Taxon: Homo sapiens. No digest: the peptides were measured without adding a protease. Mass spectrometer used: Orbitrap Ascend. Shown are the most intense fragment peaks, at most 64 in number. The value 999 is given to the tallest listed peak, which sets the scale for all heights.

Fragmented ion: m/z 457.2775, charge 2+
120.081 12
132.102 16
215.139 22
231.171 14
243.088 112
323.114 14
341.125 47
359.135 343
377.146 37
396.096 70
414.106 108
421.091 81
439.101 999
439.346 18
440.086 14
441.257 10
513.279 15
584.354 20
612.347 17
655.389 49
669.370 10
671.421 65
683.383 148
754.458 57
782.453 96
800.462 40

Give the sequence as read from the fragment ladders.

The precursor sits at m/z 457.2775 with charge 2+, so the neutral mass is 912.540 Da.

The y series goes from the C-terminus, and its starting value is water plus a proton (19.018):
y1 132.102: +113.084 = L/I
y2 231.171: +99.069 = V
y ion 671.421: +440.250 = a gap, not read here
y ion 800.462: +129.041 = E
Mass difference, last y ion to MH+: 113.09 = L/I

b ladder from the N-terminus, baseline proton = 1.007:
b ion 513.279: +512.272 = a gap, not read here
b ion 612.347: +99.068 = V
b ion 683.383: +71.036 = A
b ion 782.453: +99.070 = V
From the final b ion to the full peptide (MH+, water subtracted): 113.08 = L/I

Joining the ladders at b 513.279 and y 671.421: 270.15 = a gap that may be N + R (this step gives no order)

Sequence with mass gaps: LE[gap 270.15]VAVL. Mass does not tell L from I, so L stands for either.

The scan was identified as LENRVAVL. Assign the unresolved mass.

Gap 270.15 -> NR (270.144)
The whole peptide comes to 912.539 Da, against 912.540 measured.

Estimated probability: 95%
Peak annotations: 132.102 y1, 215.139 a2, 231.171 y2, 513.279 b4, 584.354 a5, 612.347 b5, 655.389 a6, 671.421 y6, 683.383 b6, 754.458 a7, 782.453 b7, 800.462 y7